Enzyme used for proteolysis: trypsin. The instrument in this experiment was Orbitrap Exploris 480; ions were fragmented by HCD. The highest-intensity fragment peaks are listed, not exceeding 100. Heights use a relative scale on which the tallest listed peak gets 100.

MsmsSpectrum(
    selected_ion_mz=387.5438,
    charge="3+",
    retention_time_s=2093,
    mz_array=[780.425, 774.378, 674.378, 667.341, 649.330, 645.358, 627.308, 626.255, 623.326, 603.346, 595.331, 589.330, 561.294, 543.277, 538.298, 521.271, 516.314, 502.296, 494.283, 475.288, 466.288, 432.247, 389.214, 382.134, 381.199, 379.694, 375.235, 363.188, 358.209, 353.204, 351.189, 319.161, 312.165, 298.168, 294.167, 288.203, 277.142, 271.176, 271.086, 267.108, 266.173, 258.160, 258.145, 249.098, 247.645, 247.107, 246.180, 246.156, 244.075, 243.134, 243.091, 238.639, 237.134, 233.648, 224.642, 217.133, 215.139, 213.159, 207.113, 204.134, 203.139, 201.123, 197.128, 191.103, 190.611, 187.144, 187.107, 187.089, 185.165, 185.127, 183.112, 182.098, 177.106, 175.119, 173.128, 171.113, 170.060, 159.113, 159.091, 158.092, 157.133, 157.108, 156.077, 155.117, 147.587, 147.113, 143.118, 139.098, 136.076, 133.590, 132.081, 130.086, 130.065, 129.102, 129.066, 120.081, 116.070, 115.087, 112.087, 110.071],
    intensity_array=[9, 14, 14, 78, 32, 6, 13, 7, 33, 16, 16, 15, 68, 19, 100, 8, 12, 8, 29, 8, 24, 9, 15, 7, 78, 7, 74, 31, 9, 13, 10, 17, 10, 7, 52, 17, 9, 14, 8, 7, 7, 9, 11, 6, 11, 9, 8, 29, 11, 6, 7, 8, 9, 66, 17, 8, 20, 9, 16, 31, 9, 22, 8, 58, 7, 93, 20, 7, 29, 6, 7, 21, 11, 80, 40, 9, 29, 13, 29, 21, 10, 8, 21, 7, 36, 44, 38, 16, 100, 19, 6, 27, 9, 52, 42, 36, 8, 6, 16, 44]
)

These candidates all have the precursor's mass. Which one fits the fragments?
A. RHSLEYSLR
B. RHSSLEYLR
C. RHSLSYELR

Chosen: A (RHSLEYSLR). Number of matched b and y ions: 14 for A, 7 for B and 10 for C.

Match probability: 0.99
Assigned peaks:
- 175.119: y1
- 288.203: y2
- 375.235: y3
- 538.298: y4
- 667.341: y5
- 780.425: y6
- 294.167: b2
- 147.587: b2^2
- 381.199: b3
- 191.103: b3^2
- 494.283: b4
- 247.645: b4^2
- 623.326: b5
- 312.165: b5^2
- 157.108: y1-H2O
- 158.092: y1-NH3
- 271.176: y2-NH3
- 358.209: y3-NH3
- 521.271: y4-NH3
- 649.330: y5-H2O
- 277.142: b2-NH3
- 363.188: b3-H2O
- 182.098: b3-H2O^2
- 238.639: b4-H2O^2
- 266.173: a2
- 353.204: a3
- 466.288: a4
- 595.331: a5
- 173.128: int(SL-CO)
- 183.112: int(SL-H2O)
- 201.123: int(SL)
- 215.139: int(LE-CO)
- 243.134: int(LE)
- 110.071: imm(H)
- 112.087: imm(R-NH3)
- 136.076: imm(Y)